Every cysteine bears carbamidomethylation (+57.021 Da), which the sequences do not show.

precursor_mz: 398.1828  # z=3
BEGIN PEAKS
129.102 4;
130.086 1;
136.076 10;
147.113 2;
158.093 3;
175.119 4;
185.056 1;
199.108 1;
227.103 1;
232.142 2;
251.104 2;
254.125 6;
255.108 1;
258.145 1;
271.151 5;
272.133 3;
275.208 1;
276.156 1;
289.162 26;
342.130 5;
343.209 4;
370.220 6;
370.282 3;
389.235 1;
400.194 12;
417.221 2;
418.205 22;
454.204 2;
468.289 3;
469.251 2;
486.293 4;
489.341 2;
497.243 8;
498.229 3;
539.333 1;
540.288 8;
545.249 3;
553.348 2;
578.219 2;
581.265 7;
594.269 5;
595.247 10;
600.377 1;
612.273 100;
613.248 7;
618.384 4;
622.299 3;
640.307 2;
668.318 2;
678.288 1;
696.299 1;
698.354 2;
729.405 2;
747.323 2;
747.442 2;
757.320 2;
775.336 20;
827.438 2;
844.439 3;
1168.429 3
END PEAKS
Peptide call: NRPEDYQ[Deamidated]GGR, 0.99
Modifications: deamidation on Q7 | Monoisotopic mass: 1191.5269 Da | Error: -0.2 ppm | Backbone bonds with an ion: 7 of 9 | Measured neutral mass: 1191.527 Da
Labelled peaks: immonium Y (136.08), y1-NH3 (158.09), y1 (175.12), internal-PE-CO (199.11), internal-PE (227.10), y2 (232.14), b2-NH3 (254.13), b2 (271.15), y3-NH3 (272.13), y3 (289.16), internal-PED (342.13), y4-H2O (400.19), y4 (418.21), a4 (469.25), b4 (497.24), internal-RPED (498.23), y5 (581.27), b5-H2O (594.27), b5-NH3 (595.25), b5 (612.27), y6-H2O (678.29), y6 (696.30), b6-H2O (757.32), b6 (775.34)

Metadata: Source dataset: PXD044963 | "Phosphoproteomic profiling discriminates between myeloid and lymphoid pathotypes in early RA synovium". Species sampled: Homo sapiens. Sample details: material: synovial tissue biopsy; clinical group: rheumatoid arthritis, lymphoid pathotype; treatment: none (treatment-naive); extract: total proteome. The protease used was trypsin. Acquired on Q Exactive.